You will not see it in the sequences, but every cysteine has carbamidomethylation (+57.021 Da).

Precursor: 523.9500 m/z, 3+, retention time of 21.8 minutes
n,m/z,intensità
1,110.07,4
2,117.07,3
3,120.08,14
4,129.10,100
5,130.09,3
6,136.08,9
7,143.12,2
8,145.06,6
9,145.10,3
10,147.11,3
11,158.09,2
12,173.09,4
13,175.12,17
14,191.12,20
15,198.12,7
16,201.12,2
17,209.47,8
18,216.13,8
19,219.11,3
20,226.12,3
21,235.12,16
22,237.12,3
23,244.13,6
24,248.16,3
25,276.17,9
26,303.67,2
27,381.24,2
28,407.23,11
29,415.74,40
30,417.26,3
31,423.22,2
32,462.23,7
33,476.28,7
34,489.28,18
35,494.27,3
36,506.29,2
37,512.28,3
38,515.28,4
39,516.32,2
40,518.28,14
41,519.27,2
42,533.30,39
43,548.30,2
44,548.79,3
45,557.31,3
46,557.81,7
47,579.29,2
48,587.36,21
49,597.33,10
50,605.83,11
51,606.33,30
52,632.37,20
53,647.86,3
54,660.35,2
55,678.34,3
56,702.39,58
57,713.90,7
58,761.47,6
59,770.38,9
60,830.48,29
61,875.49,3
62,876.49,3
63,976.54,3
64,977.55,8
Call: GSSKPHTDKVGSITR (very high, 99%)
Elemental formula: C65H112N22O23 | Calculated mass: 1568.8271 Da | Precursor error: +0.7 ppm | Bonds covered: 10 of 14 | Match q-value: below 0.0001 | Order taken from the database: G1-S2, S3-K4, D8-K9, S12-I13
Peak labels:
m/z 175.12: y1
m/z 276.17: y2
m/z 476.28: y4
m/z 533.30: y5
m/z 632.37: y6
m/z 875.49: y8
m/z 976.54: y9
m/z 557.31: y10^2
m/z 605.83: y11^2
m/z 145.06: b2
m/z 519.27: b10^2
m/z 158.09: y1-NH3
m/z 515.28: y5-H2O
m/z 548.30: y10-H2O^2
m/z 548.79: y10-NH3^2
m/z 117.07: a2
m/z 518.28: p-NH3^3
m/z 226.12: VGS-H2O internal
m/z 244.13: VGS internal
m/z 579.29: PHTDK internal
m/z 110.07: imm. H
Likely co-fragmented peptide: AFKDAVNKR (2+, m/z 524.80): b2 219.11, y3 417.26, b4 462.23, y4 516.32, y5 587.36, y6 702.39, y7 830.48, y8 977.55

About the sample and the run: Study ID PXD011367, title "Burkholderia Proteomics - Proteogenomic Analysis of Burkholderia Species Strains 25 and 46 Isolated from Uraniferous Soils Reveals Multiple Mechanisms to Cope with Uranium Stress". Origin (species): Burkholderia sp. H5.7(2011). Experimental condition: strain: SRS-46; genome: SAMN08567954; material: cells; treatment: uranyl nitrate; dose: 1000 µM uranium; time: 1 day; medium: 4 M medium with 0.04% yeast extract. Proteolysis: trypsin. Measurements were performed with Q Exactive as the instrument.